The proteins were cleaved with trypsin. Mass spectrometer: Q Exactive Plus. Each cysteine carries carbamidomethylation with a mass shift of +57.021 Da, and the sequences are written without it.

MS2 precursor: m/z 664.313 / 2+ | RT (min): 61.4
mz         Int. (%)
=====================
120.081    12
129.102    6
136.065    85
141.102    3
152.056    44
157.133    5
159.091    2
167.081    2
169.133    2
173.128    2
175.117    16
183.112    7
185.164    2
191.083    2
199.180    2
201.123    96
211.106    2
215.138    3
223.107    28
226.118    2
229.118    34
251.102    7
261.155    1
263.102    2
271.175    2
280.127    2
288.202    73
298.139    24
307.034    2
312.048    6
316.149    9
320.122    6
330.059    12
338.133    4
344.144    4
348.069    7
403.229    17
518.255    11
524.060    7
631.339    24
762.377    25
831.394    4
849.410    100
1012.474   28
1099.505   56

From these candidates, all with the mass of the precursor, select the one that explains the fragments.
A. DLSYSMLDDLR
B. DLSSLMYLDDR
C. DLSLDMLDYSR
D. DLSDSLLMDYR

Answer: A (DLSYSMLDDLR). The counts of b and y ions that match are 11 for A, 6 for B, 5 for C and 5 for D.

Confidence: almost certain
Peak identities:
m/z 175.117: y1
m/z 201.123: a2
m/z 211.106: b2-H2O
m/z 223.107: internal SY-CO
m/z 229.118: b2
m/z 251.102: internal SY
m/z 271.175: y2-NH3
m/z 288.202: y2
m/z 298.139: b3-H2O
m/z 316.149: b3
m/z 320.122: internal SYS-H2O
m/z 338.133: internal SYS
m/z 344.144: internal LDD
m/z 403.229: y3
m/z 518.255: y4
m/z 631.339: y5
m/z 762.377: y6
m/z 831.394: y7-H2O
m/z 849.410: y7
m/z 1012.474: y8
m/z 1099.505: y9